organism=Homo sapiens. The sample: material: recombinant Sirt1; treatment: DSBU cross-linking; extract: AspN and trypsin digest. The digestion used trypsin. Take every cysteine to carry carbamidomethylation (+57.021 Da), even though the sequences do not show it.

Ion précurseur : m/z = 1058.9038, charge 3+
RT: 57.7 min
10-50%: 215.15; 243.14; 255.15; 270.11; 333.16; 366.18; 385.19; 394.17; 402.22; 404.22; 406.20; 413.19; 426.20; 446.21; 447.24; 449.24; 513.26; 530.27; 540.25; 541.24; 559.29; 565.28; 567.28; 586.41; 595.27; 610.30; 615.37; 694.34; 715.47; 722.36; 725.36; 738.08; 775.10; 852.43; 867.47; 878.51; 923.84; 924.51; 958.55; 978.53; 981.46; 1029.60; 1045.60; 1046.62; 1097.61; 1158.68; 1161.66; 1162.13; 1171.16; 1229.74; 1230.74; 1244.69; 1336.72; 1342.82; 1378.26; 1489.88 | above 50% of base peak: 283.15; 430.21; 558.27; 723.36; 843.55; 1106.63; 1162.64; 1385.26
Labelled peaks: y5 = 586.41, y7 +KE = 843.55, y9 +SD = 1045.60, y10 +L = 1158.68, y11 +A = 1229.74, y11 2+ = 615.37, y12 +I = 1342.82, y13 +F = 1489.88, y19 2+ = 1106.63, y23 2+ = 1336.72, y24 2+ +P = 1385.26, y24 3+ = 923.84, b2 +EI = 243.14, b3 +Y = 406.20, y19-H2O 2+ = 1097.61, y20-H2O 2+ = 1161.66, y20-NH3 2+ = 1162.13, internal-GQF = 333.16, internal-PGQF = 430.21, internal-YPGQ = 446.21, internal-PGQFQ = 558.27, internal-PSLCH = 595.27, internal-PSLCHK = 723.36, y20-NH3 2+ iso1 = 1162.64, y11 iso1 = 1230.74
Proposed sequence: EIYPGQFQPSLCHKFIALSDKEGKLLR
Probability correct: 0.90
PTMs: only the fixed ones
Formula: C145H228N38O40S
Precursor error: +6.3 ppm
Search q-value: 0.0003